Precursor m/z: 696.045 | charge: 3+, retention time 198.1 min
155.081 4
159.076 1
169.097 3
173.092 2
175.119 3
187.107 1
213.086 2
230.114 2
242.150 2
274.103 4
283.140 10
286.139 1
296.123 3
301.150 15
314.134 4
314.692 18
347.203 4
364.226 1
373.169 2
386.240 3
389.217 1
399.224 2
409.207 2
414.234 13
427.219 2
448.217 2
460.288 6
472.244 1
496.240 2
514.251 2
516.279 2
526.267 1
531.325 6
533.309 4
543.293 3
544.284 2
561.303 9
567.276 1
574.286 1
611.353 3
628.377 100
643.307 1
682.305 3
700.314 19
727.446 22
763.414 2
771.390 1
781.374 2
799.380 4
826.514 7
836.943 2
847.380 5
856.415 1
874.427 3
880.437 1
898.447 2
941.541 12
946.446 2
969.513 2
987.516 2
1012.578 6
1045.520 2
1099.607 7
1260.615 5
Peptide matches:
1. ATQIFPDTLSADVVPALTAR [0.99]
Formula: C93H152N24O30
Calculated monoisotopic mass: 2085.1106 Da
Explained intensity: 83%
Precursor neutral mass: 2085.113 Da
Stretches of unproven order: A1-T2, P6-T8, T18-A19
Interpreted peaks:
155.081 4 b2-H2O
159.076 1 internal SA
169.097 3 internal PA
173.092 2 b2
175.119 3 y1
187.107 1 ?
213.086 2 internal PD
230.114 2 internal TQ
242.150 2 internal QI
274.103 4 internal SAD
283.140 10 b3-H2O
286.139 1 internal ADV
296.123 3 internal PDT-H2O
301.150 15 b3
314.134 4 internal PDT
314.692 18 y6++
347.203 4 y3
364.226 1 y7++
373.169 2 internal SADV
386.240 3 a4
389.217 1 internal QIF
399.224 2 ?
409.207 2 ?
414.234 13 b4
427.219 2 internal PDTL
448.217 2 ?
460.288 6 y4
472.244 1 ?
496.240 2 ?
514.251 2 internal PDTLS
516.279 2 ?
526.267 1 ?
531.325 6 y5
533.309 4 a5
543.293 3 b5-H2O
544.284 2 ?
561.303 9 b5
567.276 1 ?
574.286 1 ?
611.353 3 y6-NH3
628.377 100 y6
643.307 1 ?
682.305 3 ?
700.314 19 ?
727.446 22 y7
763.414 2 y15++
771.390 1 ?
781.374 2 ?
799.380 4 ?
826.514 7 y8
836.943 2 y16++
847.380 5 ?
856.415 1 b8-H2O
874.427 3 b8
880.437 1 ?
898.447 2 ?
941.541 12 y9
946.446 2 ?
969.513 2 ?
987.516 2 b9
1012.578 6 y10
1045.520 2 ?
1099.607 7 y11
1260.615 5 b12

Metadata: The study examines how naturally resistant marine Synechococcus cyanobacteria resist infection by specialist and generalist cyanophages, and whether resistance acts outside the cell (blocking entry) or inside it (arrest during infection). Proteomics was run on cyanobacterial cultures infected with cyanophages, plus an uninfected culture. Sample conditions: organism: Synechococcus; treatment: cyanophage infection. The proteins underwent trypsin digestion. The fragmentation method was HCD, and the measurements were made on Q Exactive.